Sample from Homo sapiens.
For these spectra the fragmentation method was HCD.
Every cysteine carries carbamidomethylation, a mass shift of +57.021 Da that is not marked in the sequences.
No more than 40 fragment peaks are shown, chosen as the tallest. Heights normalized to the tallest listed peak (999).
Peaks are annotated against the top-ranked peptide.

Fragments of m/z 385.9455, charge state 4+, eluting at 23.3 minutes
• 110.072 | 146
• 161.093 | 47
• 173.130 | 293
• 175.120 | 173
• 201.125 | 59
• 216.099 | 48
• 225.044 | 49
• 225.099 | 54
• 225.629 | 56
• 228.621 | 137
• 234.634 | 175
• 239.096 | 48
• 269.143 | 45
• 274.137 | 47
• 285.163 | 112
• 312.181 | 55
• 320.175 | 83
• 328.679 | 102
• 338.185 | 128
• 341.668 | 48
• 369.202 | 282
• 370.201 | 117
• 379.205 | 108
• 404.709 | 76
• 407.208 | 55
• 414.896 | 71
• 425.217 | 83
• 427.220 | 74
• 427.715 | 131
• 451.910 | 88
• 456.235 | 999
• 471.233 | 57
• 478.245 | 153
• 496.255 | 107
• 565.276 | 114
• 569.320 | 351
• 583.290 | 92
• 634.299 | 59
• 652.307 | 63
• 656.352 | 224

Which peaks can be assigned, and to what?
456.235	y(4)
569.320	y(5)
173.130	a(2)
369.202	y(3)
656.352	y(6)
175.120	y(1)
478.245	b(5)-H2O
110.072	imm. H
228.621	y(4)++
427.715	y(8)-NH3++
338.185	b(3)
370.201	y(7)-H2O++
565.276	b(6)-H2O
285.163	y(5)++
379.205	y(7)++
496.255	b(5)
328.679	y(6)++
583.290	b(6)
425.217	b(4)
320.175	b(3)-H2O
427.220	y(8)-H2O++
652.307	b(7)-H2O
201.125	b(2)
471.233	y(9)-NH3++
312.181	y(2)
407.208	b(4)-H2O
225.099	internal HS
216.099	internal NT

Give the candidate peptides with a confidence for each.
SLHSASSNTSLSGHR
Confidence: very high, 99%

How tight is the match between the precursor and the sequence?
Theory gives m/z 385.9420; the error is then +9.0 ppm.

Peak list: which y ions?
y1, y2, y3, y4, y5, y6 and y7.

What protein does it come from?
SH3KBP1-binding protein 1 (SHKBP1, Q8TBC3), residues 631 to 645.

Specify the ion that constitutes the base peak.
That peak, m/z 456.235, is y(4): the last 4 residues (SGHR), charge 1+.